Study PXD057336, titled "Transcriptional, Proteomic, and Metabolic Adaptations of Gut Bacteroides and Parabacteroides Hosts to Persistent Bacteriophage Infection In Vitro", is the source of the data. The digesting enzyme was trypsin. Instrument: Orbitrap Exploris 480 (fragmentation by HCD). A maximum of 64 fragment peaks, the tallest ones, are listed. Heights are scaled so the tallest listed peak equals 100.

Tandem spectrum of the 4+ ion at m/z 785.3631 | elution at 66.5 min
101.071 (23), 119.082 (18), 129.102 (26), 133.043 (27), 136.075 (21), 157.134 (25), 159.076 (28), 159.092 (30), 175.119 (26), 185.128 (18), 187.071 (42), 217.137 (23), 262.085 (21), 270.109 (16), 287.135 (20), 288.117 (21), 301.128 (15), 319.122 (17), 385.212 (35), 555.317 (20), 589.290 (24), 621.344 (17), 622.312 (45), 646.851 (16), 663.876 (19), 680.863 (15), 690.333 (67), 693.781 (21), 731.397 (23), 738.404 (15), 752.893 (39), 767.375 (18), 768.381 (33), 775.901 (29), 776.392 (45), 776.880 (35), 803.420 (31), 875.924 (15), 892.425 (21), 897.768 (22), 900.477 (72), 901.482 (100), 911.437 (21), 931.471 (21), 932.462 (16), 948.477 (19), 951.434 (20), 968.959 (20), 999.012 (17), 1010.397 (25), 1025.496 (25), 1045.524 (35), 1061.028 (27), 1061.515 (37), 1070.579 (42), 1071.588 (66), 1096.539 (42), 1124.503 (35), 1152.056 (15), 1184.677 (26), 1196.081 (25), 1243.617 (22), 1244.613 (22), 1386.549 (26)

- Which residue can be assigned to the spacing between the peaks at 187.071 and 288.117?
  Here the gap is 101.046, a match for threonine (T) with its residue mass of 101.048.

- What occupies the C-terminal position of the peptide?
  Arginine (R)

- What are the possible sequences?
    DATC[Carbamidomethyl]WNAQAAIDAHNAANPTNQLTYNHR | 99%

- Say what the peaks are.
  690.333 is y(5), 622.312 is y(10)²⁺, 187.071 is b(2), 1096.539 is y(20)²⁺, 1045.524 is y(8), 803.420 is y(6), 159.092 is W immonium, 159.076 is a(2), 133.043 is C(cam) immonium, 1061.028 is y(19)²⁺, 175.119 is y(1), 1025.496 is y(18)²⁺, 1196.081 is y(22)²⁺, 589.290 is y(4), 101.071 is Q immonium, 1244.613 is y(23)-NH3²⁺, 897.768 is y(24)³⁺, 1243.617 is y(10), 288.117 is b(3), 931.471 is y(7), 136.075 is Y immonium, 911.437 is y(16)²⁺, 968.959 is y(17)²⁺, 270.109 is b(3)-H2O, 875.924 is y(15)²⁺, 1152.056 is y(21)-NH3²⁺
Likely co-fragmented peptide: LEAAIGIPEEELRK [z=2] - 385.212 is b(4), 555.317 is b(6), 900.477 is y(7), 1070.579 is y(9)